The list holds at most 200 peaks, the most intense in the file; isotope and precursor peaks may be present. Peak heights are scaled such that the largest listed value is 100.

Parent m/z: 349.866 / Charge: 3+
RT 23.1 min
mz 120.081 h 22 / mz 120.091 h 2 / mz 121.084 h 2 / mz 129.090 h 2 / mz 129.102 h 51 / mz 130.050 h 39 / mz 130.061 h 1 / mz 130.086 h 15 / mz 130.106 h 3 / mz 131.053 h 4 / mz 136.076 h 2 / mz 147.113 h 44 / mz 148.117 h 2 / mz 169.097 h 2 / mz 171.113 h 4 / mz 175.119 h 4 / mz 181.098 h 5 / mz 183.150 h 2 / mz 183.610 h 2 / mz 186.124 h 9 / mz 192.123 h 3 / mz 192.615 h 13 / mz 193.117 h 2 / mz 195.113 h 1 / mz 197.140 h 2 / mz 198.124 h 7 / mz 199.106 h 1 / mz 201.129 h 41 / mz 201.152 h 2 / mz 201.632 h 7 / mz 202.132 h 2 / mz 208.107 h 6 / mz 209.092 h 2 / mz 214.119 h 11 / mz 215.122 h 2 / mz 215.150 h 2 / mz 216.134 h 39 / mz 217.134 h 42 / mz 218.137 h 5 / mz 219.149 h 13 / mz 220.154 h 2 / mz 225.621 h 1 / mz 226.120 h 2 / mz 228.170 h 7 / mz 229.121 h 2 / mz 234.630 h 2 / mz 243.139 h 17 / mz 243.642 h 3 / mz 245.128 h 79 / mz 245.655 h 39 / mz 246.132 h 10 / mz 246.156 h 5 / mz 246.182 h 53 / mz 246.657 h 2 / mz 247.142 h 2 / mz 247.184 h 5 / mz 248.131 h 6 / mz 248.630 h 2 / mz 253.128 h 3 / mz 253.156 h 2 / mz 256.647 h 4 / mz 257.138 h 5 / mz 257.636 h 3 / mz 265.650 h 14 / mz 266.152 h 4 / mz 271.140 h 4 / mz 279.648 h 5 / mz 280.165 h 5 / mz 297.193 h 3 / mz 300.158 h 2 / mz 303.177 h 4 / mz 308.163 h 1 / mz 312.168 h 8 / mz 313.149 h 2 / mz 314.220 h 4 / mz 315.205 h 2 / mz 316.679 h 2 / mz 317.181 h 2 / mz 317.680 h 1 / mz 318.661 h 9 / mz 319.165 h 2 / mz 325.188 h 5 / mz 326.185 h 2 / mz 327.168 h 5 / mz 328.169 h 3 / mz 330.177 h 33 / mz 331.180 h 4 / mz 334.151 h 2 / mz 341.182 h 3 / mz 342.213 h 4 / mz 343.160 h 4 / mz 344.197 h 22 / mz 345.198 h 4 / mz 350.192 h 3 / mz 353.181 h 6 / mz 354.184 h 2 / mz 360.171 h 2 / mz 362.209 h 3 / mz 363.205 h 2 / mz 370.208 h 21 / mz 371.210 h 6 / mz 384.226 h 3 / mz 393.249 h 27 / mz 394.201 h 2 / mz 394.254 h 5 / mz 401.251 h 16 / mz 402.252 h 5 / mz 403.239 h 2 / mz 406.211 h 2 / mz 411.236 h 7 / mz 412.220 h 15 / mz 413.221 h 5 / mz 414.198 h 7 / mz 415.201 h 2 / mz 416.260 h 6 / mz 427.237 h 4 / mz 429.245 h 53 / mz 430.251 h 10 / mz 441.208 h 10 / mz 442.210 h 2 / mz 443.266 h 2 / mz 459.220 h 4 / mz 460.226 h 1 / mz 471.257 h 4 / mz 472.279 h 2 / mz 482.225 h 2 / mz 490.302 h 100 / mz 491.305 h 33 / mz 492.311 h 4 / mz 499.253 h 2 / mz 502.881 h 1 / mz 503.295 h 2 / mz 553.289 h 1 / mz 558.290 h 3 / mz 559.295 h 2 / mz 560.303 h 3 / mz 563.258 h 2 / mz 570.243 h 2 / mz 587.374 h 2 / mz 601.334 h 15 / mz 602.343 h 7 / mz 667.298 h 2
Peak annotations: y1 = 147.113 | y2 = 246.182 | y3 = 393.249 | y4 = 490.302 | y4²⁺ = 245.655 | b2 = 216.134 | b3 = 330.177 | b4 = 429.245 | b5 = 558.290 | b5²⁺ = 279.648 | y1-H2O = 129.102 | y1-NH3 = 130.086 | y2-H2O = 228.170 | y5-H2O = 601.334 | b2-H2O = 198.124 | b2-NH3 = 199.106 | b3-H2O = 312.168 | b3-NH3 = 313.149 | b4-H2O = 411.236 | b4-NH3 = 412.220 | a4 = 401.251 | internal NV-CO = 186.124 | internal NV = 214.119 | internal PF-CO = 217.134 | internal FV-CO = 219.149 | internal PF = 245.128 | internal FV = 247.142 | internal KNV = 342.213 | internal NVE = 343.160 | internal PFV = 344.197 | internal KNVE = 471.257 | imm(F) = 120.081 | imm(F) 13C = 121.084 | y1 13C = 148.117 | internal NV 13C = 215.122 | internal PF-CO 13C = 218.137 | internal FV-CO 13C = 220.154 | internal PF 13C = 246.132 | y4²⁺ 13C = 246.156 | y4²⁺ 13C2 = 246.657 | y2 13C = 247.184 | b3 13C = 331.180 | internal PFV 13C = 345.198 | y3 13C = 394.254 | a4 13C = 402.252 | b4-NH3 13C = 413.221 | b4 13C = 430.251 | y4 13C = 491.305 | y4 13C2 = 492.311 | b5 13C = 559.295 | y5-H2O 13C = 602.343
First choice: SKNVEPFVK
ID confidence: secure, 99%
Modifications: none
Elemental formula: C48H78N12O14
Calculated mass: 1046.5760 Da
Share of listed intensity explained: 68%
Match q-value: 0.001
Source protein: Vitellogenin domain-containing protein (pum2, A0A8C4GTF6)
Position in protein: 3241-3249
Neutral mass: 1046.576 Da

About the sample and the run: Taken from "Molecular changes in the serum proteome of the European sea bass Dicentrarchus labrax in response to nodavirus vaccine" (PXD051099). Source species: Dicentrarchus labrax. The digesting enzyme was trypsin. The experiment used Orbitrap Exploris 480 as its mass spectrometer.